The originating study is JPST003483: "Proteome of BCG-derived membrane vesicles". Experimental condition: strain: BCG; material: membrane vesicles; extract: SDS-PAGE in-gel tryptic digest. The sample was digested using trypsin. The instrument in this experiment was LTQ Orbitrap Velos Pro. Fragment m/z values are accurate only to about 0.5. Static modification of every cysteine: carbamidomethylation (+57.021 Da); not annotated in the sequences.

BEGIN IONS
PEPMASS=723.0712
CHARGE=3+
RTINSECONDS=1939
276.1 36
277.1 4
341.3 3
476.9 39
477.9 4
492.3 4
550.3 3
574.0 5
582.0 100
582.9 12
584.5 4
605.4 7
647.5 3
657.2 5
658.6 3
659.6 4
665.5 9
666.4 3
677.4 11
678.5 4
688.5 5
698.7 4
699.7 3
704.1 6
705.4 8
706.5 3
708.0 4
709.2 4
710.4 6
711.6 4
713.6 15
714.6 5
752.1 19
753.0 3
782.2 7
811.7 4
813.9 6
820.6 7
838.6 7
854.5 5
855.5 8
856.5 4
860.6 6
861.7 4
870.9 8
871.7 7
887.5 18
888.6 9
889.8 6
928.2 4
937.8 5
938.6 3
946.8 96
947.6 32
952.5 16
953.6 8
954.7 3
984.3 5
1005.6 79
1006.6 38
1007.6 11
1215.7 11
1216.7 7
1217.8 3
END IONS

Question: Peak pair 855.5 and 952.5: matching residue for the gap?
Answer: It works out to 97.0, which fits proline (P) (residue mass 97.1).

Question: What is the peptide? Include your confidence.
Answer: ISIITHPQDPLPHLLTDTR
Assignment confidence: 99%

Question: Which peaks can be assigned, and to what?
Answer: 582.0 is y10^2, 946.8 is b17^2, 1005.6 is b9, 476.9 is y8^2, 1006.6 is b9+i, 276.1 is y2, 752.1 is y13^2, 952.5 is y8, 1215.7 is b11, 665.5 is b6, 953.6 is y8+i, 870.9 is y15^2, 855.5 is y7, 605.4 is y5, 1216.7 is b11+i, 820.6 is y14^2, 492.3 is y4, 856.5 is y7+i, 647.5 is b6-H2O, 666.4 is b6+i

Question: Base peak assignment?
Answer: At m/z 582.0 the ion is y10^2, which denotes the last 10 residues (PLPHLLTDTR), charge 2+.